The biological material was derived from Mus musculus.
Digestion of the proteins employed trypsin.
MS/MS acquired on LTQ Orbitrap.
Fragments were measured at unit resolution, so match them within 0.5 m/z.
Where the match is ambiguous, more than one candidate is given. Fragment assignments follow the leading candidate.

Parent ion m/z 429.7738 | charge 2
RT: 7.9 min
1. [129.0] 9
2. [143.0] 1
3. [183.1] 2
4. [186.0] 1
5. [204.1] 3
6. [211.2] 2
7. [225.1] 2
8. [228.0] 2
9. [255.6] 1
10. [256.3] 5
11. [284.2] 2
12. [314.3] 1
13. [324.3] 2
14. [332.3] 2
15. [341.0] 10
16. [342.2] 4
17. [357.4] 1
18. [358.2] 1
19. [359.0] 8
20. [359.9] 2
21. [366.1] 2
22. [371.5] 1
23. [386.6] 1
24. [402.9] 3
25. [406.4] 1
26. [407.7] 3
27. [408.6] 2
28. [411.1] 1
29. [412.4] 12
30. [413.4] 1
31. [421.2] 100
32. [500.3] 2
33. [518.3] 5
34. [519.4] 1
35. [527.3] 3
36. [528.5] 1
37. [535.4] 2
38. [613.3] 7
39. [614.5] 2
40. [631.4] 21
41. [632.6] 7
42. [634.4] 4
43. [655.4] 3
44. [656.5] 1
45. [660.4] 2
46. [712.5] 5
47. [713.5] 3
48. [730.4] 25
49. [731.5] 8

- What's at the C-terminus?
  Lysine [K].

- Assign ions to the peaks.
  y2 204.1; y3 332.3; y5 518.3; y6 631.4; y7 730.4; b2 228.0; b5 527.3; b6 655.4; y1-H2O 129.0; y6-H2O 613.3; parent-H2O^2+ 421.2; y5 13C 519.4; y6-H2O 13C 614.5; y6 13C 632.6; b6 13C 656.5; y7 13C 731.5

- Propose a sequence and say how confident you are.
  KVLGEKGK
Match probability: 0.99
Other contenders: none in contention

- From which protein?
  Pyruvate kinase PKM (Pkm, P52480), residues 256 to 263.

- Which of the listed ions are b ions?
  b2, b5 and b6.

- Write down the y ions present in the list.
  y2, y3, y5, y6 and y7.